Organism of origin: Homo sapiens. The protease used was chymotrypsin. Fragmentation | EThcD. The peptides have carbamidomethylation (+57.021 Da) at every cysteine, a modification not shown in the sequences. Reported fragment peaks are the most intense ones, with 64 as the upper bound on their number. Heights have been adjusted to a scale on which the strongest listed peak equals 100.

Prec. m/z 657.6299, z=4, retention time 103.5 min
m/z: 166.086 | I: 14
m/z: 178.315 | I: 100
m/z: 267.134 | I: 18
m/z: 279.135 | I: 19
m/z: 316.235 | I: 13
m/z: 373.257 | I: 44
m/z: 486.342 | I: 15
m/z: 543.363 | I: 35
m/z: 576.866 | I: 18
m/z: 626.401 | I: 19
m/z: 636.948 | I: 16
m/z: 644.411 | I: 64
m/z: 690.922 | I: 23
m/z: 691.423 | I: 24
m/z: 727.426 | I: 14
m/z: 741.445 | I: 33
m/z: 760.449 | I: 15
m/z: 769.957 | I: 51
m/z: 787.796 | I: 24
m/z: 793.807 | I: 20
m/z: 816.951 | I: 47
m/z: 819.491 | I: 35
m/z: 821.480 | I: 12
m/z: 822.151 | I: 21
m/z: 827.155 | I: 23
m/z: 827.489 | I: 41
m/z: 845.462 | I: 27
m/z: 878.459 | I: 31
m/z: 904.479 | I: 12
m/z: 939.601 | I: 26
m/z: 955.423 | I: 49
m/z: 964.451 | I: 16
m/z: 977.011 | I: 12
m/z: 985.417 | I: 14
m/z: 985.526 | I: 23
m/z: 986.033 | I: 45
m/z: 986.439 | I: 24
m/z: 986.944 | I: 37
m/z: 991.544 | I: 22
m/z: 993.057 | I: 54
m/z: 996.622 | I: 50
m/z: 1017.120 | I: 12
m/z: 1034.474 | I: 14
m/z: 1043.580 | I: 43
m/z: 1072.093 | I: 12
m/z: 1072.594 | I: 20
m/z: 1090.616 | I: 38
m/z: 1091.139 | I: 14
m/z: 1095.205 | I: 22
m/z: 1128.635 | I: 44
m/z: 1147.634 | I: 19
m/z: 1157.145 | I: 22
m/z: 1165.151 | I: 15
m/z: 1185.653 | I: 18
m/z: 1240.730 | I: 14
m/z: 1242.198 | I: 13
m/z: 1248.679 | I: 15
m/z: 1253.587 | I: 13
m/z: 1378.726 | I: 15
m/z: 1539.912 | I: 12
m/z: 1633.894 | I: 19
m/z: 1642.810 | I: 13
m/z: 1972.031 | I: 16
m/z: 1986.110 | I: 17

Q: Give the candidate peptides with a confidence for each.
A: {"KIGGIGTVPVGRVETGVLKPGM[Oxidation]VVTF": "99%"}

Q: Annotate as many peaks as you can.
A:
166.09 → y1
267.13 → y2
1165.15 → y23²⁺
878.46 → z8
991.54 → z9
1090.62 → z10
1147.63 → z11
1248.68 → z12
816.95 → z15²⁺
845.46 → z16²⁺
993.06 → z19²⁺
1043.58 → z20²⁺
1072.09 → z21²⁺
1128.64 → z22²⁺
1157.15 → z23²⁺
1185.65 → z24²⁺
1242.20 → z25²⁺
787.80 → b24³⁺
821.48 → b25³⁺
316.24 → c3
373.26 → c4
486.34 → c5
543.36 → c6
644.41 → c7
939.60 → c10
996.62 → c11
576.87 → c12²⁺
626.40 → c13²⁺
690.92 → c14²⁺
741.45 → c15²⁺
769.96 → c16²⁺
819.49 → c17²⁺
1017.12 → c21²⁺
727.43 → c22³⁺
760.45 → c23³⁺
827.16 → c25³⁺
1378.73 → z13+H
1633.89 → z15+H
1986.11 → z19+H
691.42 → c14²⁺ isotope
827.49 → c25³⁺ isotope
1072.59 → z21²⁺ isotope

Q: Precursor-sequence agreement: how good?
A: The deviation from the calculated m/z of 657.6293 is +0.9 ppm.

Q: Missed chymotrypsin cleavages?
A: 1 missed: after L18.